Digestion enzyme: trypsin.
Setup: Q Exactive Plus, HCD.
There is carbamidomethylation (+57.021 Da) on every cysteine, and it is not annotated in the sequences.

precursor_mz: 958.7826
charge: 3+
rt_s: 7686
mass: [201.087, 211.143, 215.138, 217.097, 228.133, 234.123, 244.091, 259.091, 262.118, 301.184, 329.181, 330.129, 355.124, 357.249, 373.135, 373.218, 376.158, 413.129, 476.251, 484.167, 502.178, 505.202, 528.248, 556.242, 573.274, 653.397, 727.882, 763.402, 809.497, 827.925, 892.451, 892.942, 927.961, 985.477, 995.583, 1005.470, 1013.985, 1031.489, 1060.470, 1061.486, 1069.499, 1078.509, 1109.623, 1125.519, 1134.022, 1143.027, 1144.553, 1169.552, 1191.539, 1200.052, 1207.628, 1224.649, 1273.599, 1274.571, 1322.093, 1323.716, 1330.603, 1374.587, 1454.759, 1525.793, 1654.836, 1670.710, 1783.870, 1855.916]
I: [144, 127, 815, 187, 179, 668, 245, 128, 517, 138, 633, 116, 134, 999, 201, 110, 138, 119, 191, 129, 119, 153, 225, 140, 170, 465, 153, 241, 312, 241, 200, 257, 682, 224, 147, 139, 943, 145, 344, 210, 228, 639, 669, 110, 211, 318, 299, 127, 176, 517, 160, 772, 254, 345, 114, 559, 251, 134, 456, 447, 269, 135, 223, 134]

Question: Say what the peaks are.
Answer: 357.249 is y3 +PLK | 653.397 is y6 +PAQ | 809.497 is y7 +R | 995.583 is y8 +W | 1109.623 is y9 +N | 1224.649 is y10 +D | 1323.716 is y11 +V | 1454.759 is y12 +M | 727.882 is y12^2 | 1525.793 is y13 +A | 763.402 is y13^2 | 1654.836 is y14 +E | 827.925 is y14^2 | 1783.870 is y15 +E | 892.451 is y15^2 | 927.961 is y16^2 +A | 985.477 is y17^2 +D | 1013.985 is y18^2 +G | 1078.509 is y19^2 +E | 1143.027 is y20^2 +E | 1200.052 is y21^2 +N | 1330.603 is y23^2 +NF | 215.138 is b2 +TL | 329.181 is b3 +N | 476.251 is b4 +F | 1207.628 is y10-NH3 | 1005.470 is y18-NH3^2 | 1069.499 is y19-H2O^2 | 1134.022 is y20-H2O^2 | 1191.539 is y21-NH3^2 | 1322.093 is y23-NH3^2 | 573.274 is b5-NH3 | 301.184 is a3 | 201.087 is AE internal | 211.143 is PL internal | 228.133 is LN internal | 234.123 is NF-CO internal | 244.091 is NE internal | 259.091 is EE internal | 262.118 is NF internal | 330.129 is AEE internal | 355.124 is NEE-H2O internal | 373.135 is NEE internal | 376.158 is NFN internal | 505.202 is NFNE internal

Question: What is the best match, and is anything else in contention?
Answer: TLNFNEEGDAEEAMVDNWRPAQPLK (near certain)

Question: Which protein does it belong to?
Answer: Carbonic anhydrase 2 (Ca2, P00920), residues 227 to 251.